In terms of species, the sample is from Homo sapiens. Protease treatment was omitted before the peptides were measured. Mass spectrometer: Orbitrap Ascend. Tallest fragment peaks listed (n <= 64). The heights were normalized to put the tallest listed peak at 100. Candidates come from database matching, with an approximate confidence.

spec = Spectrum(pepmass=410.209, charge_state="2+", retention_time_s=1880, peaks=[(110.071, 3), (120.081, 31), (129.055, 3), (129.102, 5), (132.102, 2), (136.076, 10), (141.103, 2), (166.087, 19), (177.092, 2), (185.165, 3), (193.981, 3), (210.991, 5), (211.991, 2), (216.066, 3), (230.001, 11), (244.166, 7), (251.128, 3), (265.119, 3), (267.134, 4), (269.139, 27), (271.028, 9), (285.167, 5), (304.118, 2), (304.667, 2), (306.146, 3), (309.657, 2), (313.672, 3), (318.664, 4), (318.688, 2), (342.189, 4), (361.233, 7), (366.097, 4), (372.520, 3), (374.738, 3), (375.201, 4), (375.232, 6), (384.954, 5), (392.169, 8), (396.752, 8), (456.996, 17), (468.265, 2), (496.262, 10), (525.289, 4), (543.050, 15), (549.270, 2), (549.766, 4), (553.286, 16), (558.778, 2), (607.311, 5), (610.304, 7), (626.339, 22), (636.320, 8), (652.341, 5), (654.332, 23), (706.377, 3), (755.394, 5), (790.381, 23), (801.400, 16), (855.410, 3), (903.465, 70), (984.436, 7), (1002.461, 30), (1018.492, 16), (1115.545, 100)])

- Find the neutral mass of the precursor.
  Evaluating 2 × (m/z − 1.00728) gives 818.403 Da.

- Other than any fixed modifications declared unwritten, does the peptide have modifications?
  Modifications to report: none.

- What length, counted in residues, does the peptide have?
  Length: 9 residues.

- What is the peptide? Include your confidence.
  GARGPGGTF (98%)

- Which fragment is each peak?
  166.087	y1
267.134	y2
285.167	b3
342.189	b4
496.262	b6
553.286	b7
654.332	b8
306.146	y3-H2O
636.320	b8-H2O
318.664	b8-H2O^2
468.265	a6
525.289	a7
626.339	a8
120.081	imm. F